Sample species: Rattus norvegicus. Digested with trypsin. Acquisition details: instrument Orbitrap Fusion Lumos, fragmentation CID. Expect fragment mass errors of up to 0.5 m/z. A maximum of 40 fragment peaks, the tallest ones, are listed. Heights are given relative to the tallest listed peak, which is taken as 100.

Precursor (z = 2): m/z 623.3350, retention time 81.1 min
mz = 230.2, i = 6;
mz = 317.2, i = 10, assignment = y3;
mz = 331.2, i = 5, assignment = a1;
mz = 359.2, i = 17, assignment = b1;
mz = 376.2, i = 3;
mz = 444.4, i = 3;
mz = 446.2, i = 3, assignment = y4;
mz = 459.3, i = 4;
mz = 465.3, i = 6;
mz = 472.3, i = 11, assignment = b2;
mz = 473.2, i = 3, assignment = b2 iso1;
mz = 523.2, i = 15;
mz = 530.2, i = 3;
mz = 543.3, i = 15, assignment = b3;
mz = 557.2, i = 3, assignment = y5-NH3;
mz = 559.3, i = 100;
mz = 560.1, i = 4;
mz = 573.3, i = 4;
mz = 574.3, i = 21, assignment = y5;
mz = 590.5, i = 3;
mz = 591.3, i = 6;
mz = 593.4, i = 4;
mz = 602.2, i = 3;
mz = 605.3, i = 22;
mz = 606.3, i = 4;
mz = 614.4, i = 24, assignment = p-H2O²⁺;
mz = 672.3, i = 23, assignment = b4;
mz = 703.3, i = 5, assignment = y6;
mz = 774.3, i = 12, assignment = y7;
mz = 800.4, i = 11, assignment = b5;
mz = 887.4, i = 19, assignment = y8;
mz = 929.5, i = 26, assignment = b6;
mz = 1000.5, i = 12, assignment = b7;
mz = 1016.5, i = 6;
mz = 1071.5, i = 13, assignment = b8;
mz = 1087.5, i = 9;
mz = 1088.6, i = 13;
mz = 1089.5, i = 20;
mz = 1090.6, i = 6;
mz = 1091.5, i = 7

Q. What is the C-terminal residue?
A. Residue: arginine (R).

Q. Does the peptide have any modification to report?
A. Yes, list a TMT 6/10/11-plex tag on the N-terminus.

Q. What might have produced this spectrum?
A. (+229.16)-ELAEQEAAR (secure, 99%)

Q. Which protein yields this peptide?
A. Plectin (Plec, P30427), residues 2103 to 2111.